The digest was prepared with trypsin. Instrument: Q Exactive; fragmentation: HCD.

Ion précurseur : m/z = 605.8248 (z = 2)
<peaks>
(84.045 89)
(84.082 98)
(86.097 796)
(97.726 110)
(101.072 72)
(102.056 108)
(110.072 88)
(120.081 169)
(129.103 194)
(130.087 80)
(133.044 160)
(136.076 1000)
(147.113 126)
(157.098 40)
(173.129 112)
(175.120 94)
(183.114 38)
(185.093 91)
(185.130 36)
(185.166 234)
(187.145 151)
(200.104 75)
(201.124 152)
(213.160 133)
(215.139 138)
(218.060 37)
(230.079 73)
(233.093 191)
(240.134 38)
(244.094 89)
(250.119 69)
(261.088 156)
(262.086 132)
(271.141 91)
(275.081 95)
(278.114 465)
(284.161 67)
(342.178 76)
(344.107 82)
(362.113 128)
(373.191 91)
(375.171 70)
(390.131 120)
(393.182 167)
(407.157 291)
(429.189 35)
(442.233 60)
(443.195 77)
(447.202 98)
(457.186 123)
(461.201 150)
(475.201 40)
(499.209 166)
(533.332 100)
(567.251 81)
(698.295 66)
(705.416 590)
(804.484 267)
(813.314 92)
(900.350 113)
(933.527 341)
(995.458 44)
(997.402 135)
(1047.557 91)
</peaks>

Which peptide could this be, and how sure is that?
#1 YNEVTASSLVK | confident, 99%

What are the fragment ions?
84.045 [imm E-H2O], 84.082 [imm K-NH3], 86.097 [imm L/I], 102.056 [imm E], 129.103 [y1-H2O], 130.087 [y1-NH3], 136.076 [imm Y], 147.113 [y1], 173.129 [internal VT-CO], 183.114 [internal VT-H2O], 185.166 [internal LV-CO], 201.124 [internal VT], 213.160 [internal LV], 244.094 [internal NE], 250.119 [a2], 261.088 [b2-NH3], 278.114 [b2], 390.131 [b3-NH3], 407.157 [b3], 533.332 [y5], 705.416 [y7], 804.484 [y8], 933.527 [y9]

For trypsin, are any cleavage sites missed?
It has none.